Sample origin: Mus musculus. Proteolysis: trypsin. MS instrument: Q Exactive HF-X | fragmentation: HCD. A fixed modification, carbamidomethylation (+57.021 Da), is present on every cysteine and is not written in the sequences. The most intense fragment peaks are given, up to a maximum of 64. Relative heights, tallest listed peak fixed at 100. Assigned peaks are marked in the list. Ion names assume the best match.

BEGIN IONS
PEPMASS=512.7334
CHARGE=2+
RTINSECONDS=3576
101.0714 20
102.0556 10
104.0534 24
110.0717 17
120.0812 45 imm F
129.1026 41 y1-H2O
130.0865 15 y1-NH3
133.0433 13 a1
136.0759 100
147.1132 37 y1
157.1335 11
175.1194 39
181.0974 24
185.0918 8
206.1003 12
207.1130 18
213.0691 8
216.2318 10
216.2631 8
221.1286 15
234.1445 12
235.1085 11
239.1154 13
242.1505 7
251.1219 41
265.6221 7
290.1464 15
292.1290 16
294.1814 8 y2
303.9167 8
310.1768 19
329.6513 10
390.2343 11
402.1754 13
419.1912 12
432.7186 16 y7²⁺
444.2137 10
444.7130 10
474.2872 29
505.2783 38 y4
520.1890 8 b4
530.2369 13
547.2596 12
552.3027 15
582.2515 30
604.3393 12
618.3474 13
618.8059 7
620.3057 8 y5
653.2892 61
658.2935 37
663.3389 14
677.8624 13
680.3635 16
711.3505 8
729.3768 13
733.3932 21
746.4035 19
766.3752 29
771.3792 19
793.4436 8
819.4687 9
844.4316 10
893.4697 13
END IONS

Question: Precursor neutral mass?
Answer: The expression (m/z − 1.00728) × 2 evaluates to 1023.452 Da.

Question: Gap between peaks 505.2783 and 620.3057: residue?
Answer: The interval measures 115.0274 and matches aspartate (D), residue mass 115.0269.

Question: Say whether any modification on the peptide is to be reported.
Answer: No.

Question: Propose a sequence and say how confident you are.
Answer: CPFDPNFK
Chance of being right: 0.99
Probably co-isolated: THYQQLLAYEDR/3 at m/z 512.92, with 175.12 y1 | 239.12 b2 | 290.15 y2 | 402.18 b3 | 419.19 y3 | 530.24 b4 | 582.25 y4 | 653.29 y5 | 658.29 b5 | 766.38 y6 | 771.38 b6